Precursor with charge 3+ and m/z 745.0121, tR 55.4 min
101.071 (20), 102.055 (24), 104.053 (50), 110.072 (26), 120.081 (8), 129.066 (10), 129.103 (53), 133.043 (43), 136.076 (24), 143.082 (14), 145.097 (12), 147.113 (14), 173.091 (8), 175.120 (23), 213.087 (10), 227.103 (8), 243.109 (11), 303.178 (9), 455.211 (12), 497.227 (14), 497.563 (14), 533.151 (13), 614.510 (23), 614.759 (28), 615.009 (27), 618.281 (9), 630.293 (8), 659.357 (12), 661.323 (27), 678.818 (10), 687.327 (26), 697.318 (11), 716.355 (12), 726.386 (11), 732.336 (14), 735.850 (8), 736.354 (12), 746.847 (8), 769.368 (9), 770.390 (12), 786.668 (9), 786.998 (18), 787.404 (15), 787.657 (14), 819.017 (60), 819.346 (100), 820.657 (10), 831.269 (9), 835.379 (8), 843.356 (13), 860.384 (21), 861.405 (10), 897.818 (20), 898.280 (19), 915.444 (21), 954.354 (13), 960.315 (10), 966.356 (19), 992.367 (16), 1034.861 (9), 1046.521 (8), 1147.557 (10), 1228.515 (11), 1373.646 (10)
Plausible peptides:
#1 AGNPDIEYPETMQQQQQQK [99%]
Modifications: none
Elemental formula: C93H145N27O35S
Monoisotopic mass: 2232.0117 Da
Precursor error: +1.2 ppm
Explained intensity: 33%
Cleavages seen: 9 of 18
Termini: one end was not made by the enzyme
Residues whose order the peaks leave open: A1-G2, P4-E7, P9-E10, M12-Q13
Annotated peaks:
101.071 → a2
102.055 → E immonium
104.053 → M immonium
129.066 → b2
129.103 → y1-H2O
136.076 → Y immonium
147.113 → y1
243.109 → b3
618.281 → PDIEY internal
630.293 → y10-NH3^2+
659.357 → y5
678.818 → y11-NH3^2+
687.327 → y11^2+
697.318 → b7
770.390 → y6-NH3
787.404 → y6
843.356 → b8-NH3
860.384 → b8
1046.521 → y8
1147.557 → y9
1373.646 → y11

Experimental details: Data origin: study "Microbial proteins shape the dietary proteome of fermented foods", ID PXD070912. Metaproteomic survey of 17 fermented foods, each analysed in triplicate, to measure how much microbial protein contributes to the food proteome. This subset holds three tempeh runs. Sample conditions: material: tempeh; extract: SDS lysate, S-Trap tryptic peptides. The sample was digested using trypsin. Precursors were fragmented using HCD; instrument: Orbitrap Exploris 480.